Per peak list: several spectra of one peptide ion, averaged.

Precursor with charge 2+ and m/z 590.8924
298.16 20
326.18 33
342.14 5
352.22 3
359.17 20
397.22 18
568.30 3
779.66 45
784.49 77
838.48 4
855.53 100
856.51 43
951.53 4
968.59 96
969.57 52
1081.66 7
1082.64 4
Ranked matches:
1. VLLALQALALR (prob. 99%)
Molecular formula: C55H101N15O13; Theoretical neutral mass: 1179.7703 Da; Share of listed intensity explained: 90%; Cleavages seen: 5 of 10; Order not shown by the fragments: L5-L8, A9-R11
Interpreted peaks:
298.16 20 a(3)
326.18 33 b(3)
342.14 5 y(3)-NH3
352.22 3 ?
359.17 20 y(3)
397.22 18 b(4)
568.30 3 ?
779.66 45 ?
784.49 77 y(7)
838.48 4 y(8)-NH3
855.53 100 y(8)
856.51 43 y(8) 13C
951.53 4 y(9)-NH3
968.59 96 y(9)
969.57 52 y(9) 13C
1081.66 7 y(10)
1082.64 4 y(10) 13C

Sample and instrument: The analysed material came from Zea mays. The peptide ions were fragmented by HCD. Fragment tolerance: 0.5 m/z.